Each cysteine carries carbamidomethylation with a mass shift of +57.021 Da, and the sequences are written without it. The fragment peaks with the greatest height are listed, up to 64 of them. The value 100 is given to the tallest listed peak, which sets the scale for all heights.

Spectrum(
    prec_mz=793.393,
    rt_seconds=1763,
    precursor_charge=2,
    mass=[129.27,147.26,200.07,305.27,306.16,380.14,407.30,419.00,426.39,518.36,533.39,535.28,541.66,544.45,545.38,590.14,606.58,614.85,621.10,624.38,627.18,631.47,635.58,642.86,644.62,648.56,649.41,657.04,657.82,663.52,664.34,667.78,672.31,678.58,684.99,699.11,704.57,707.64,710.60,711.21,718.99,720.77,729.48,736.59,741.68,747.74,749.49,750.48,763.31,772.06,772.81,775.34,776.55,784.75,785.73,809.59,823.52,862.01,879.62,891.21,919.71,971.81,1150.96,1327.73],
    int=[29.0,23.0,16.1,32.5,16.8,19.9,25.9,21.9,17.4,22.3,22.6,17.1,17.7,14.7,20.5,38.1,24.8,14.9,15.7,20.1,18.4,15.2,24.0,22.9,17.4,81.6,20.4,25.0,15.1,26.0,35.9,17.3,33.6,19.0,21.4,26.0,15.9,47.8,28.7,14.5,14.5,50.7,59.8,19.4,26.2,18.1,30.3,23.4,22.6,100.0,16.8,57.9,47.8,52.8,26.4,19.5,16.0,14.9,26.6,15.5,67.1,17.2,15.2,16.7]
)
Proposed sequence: [+43.0058]-AKGTEHPDYHFIK (prob. 0.60); alternatively AK[+43.0058]GTEHPDYHFIK (prob. 0.20)
Ion assignments (first sequence): 919.71 y7 | 784.75 precursor-18^2 | 720.77 b12^2 | 707.64 y5 | 672.31 y11^2 | 129.27 y1-18 | 879.62 b8 | 407.30 y3 | 147.26 y1 | 736.59 y12^2 or a7 | 544.45 y4

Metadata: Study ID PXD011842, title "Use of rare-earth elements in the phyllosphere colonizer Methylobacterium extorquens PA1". The specimen is from Methylorubrum extorquens PA1. Conditions of this sample: strain: PA1; material: bacterial cells. The proteins underwent trypsin digestion. Acquired on Orbitrap Fusion with HCD. Low-resolution MS/MS; allow 0.5 m/z on fragment masses.